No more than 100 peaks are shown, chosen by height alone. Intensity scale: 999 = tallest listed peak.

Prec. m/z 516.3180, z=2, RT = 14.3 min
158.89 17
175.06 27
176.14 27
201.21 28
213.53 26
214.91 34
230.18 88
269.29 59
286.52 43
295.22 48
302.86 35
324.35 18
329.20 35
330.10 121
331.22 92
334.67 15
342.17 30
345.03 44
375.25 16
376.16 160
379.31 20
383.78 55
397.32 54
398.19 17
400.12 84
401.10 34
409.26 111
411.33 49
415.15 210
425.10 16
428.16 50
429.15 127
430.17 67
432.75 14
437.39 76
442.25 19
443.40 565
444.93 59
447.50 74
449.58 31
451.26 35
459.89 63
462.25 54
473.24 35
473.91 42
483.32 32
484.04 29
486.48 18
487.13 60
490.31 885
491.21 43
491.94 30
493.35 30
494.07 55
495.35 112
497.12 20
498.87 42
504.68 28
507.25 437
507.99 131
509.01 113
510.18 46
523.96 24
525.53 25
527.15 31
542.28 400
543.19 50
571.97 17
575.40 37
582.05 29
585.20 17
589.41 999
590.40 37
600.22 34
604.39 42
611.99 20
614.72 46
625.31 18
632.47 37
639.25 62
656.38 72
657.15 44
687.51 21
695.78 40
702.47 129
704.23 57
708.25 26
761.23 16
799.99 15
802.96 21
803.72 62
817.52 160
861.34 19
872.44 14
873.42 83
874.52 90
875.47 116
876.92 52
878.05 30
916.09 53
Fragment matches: y1+ = 376.16; y2+ = 490.31; y3+ = 589.41; y4+ = 702.47; y5+ = 817.52; y5++ = 409.26; b3+ = 330.10; b4+ = 443.40; b5+ = 542.28; b6+ = 656.38; p-H2O++ = 507.25; y2+ 13C = 491.21; b5+ 13C = 543.19; y3+ 13C = 590.40
Best match: ITDIVNK(tmt)
Est. probability: 0.99
Lower-ranked matches: none found
Modified residues: a TMT 6/10/11-plex tag on K7
Precursor error: -1.1 ppm
Explained intensity: 52%
Precursor neutral mass: 1030.621 Da
Residues the ladder does not order: I1-T2

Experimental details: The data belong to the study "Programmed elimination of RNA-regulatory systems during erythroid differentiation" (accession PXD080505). Organisms in this study: Homo sapiens and Mus musculus. Peptides were produced with trypsin as the protease. The fragments were produced by CID. Fragment m/z values are accurate only to about 0.5.